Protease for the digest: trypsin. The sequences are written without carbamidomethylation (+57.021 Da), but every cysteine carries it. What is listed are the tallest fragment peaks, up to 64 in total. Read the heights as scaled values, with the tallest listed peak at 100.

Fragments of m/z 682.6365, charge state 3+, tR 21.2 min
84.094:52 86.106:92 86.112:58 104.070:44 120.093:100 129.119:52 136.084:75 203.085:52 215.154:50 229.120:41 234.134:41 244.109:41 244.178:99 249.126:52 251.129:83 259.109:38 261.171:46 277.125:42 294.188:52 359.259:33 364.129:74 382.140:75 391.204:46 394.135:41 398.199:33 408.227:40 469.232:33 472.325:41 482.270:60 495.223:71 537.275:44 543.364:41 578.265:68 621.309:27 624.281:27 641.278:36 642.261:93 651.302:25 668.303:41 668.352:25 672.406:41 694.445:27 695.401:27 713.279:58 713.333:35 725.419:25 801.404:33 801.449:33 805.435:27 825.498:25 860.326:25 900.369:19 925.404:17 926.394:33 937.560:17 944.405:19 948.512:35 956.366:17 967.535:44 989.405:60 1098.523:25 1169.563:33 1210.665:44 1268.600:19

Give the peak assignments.
- 642.26: b5
- 382.14: b3
- 364.13: b3-H2O
- 495.22: b4
- 578.27: b5-CH4SO
- 989.41: b8
- 713.28: b6
- 294.19: y2
- 391.20: y3-NH3
- 537.28: y4
- 668.30: y5
- 408.23: y3
- 469.23: internal HLM[+15.9949]A
- 926.39: y7-H2O
- 1169.56: y9-NH3
- 651.30: y5-NH3
- 860.33: b7
- 944.41: y7
- 925.40: b8-CH4SO

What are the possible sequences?
1) DEHLM[+15.9949]AFELEFMENFK: 0.99

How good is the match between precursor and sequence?
Error -1.7 ppm vs. calculated m/z 682.6376.

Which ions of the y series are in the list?
y2, y3, y4, y5 and y7.

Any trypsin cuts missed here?
No missed cleavages.

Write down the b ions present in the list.
b3, b4, b5, b6, b7 and b8.